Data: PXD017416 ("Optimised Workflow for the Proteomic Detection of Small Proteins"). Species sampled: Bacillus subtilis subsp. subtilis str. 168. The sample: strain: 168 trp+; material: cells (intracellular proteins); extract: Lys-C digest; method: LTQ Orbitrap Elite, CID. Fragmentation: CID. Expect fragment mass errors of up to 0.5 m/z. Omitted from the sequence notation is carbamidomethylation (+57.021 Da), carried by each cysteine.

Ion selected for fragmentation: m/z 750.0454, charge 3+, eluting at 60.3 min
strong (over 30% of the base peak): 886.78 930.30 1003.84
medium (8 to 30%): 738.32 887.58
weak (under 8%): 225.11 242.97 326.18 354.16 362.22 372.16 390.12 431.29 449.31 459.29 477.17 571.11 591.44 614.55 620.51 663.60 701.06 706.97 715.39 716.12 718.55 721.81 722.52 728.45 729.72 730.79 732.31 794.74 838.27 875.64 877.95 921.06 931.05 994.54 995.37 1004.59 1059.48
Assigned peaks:
y13^2	729.72
y16^2 +PSE	886.78
y17^2 +S	930.30
y17^3	620.51
y18^2 +F	1003.84
b2 +[Delta:H(2)C(2)]-ES	242.97
b3 +F	390.12
b4 +S	477.17
b3-18	372.16
b4-18	459.29
Putative peptide: [Delta:H(2)C(2)]-ESFSPSEMQAIAQELASLRK
Chance of being right: 0.40
Lower-ranked matches: another sequence or form - 0.60
Observed mass: 2247.114 Da